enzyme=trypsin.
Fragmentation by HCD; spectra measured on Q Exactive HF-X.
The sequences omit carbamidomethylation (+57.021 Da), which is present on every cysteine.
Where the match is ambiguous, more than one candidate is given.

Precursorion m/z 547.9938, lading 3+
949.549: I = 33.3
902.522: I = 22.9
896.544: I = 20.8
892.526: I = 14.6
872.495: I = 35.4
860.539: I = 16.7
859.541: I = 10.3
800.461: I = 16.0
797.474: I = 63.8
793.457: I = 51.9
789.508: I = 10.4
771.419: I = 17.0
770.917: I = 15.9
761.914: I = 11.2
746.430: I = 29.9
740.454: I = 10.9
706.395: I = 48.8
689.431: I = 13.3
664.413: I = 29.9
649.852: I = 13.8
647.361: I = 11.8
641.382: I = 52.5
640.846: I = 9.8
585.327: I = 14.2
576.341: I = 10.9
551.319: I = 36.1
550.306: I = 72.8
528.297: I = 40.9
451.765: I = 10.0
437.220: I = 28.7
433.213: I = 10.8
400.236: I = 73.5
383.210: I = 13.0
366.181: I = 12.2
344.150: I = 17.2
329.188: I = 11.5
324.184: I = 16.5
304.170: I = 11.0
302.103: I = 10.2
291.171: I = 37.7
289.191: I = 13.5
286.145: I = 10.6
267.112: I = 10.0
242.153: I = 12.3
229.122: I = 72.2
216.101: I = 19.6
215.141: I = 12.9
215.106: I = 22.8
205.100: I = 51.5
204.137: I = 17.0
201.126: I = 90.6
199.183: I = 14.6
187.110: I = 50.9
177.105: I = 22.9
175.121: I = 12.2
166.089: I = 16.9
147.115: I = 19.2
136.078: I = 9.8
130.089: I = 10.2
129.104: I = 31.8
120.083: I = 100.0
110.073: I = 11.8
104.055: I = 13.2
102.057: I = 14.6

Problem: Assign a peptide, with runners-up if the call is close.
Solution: {"EHVAIPVVGVIQPGAR": "confident, 98%"}

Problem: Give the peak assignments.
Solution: y1 at 175.121 | y4 at 400.236 | y5 at 528.297 | y6 at 641.382 | y7 at 740.454 | y8 at 797.474 | y9 at 896.544 | b2 at 267.112 | b3 at 366.181 | b4 at 437.220 | b5 at 550.306 | b6 at 647.361 | b6 2+ at 324.184 | b7 at 746.430 | b9 at 902.522 | b9 2+ at 451.765 | y4-NH3 at 383.210 | a1 at 102.057 | immonium H at 110.073
Further peaks fit a co-eluting peptide: FGVEIYVAAK (2+), giving y1 at 147.115 | b2 at 205.100 | y3 at 289.191 | b3 at 304.170 | b4 at 433.213 | y6 at 664.413 | y7 at 793.457 | y8 at 892.526 | y9 at 949.549